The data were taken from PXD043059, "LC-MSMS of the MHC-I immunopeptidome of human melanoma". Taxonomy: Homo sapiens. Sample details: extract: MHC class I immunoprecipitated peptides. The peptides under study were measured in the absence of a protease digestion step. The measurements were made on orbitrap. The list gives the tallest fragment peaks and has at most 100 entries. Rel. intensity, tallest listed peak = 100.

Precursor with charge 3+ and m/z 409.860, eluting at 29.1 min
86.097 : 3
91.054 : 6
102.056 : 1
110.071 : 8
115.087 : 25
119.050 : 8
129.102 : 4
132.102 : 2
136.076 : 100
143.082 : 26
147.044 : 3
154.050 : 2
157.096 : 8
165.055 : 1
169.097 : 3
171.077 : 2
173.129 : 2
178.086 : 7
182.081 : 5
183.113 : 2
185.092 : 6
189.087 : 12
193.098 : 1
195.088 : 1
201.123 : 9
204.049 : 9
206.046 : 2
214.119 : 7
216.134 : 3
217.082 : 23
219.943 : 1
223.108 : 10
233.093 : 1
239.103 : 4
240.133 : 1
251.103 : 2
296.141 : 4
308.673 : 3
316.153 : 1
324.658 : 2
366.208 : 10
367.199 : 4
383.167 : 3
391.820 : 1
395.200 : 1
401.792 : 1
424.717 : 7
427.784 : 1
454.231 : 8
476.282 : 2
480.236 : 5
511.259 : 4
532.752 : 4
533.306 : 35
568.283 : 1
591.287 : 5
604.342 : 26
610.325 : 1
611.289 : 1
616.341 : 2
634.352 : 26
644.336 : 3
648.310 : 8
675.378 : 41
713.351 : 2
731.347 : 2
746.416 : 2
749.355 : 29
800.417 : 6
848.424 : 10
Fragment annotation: y1 +Y = 182.08, y2 +G = 239.10, y3 +K = 367.20, y4 +S = 454.23, y5 +H = 591.29, y6 +G = 648.31, y6++ = 324.66, y7 +T = 749.36, y8 +V = 848.42, y8++ = 424.72, y10++ +SE = 532.75, b2 +YS = 251.10, y7-H2O = 731.35, y9-H2O++ = 480.24, b2-H2O = 233.09, a2 = 223.11, internal-SEV = 316.15, internal-TGHS = 383.17, E immonium = 102.06, H immonium = 110.07, Y immonium = 136.08
Call: YSEVTGHSKGY, probability 99%
Mods: none | Chemical formula: C54H78N14O19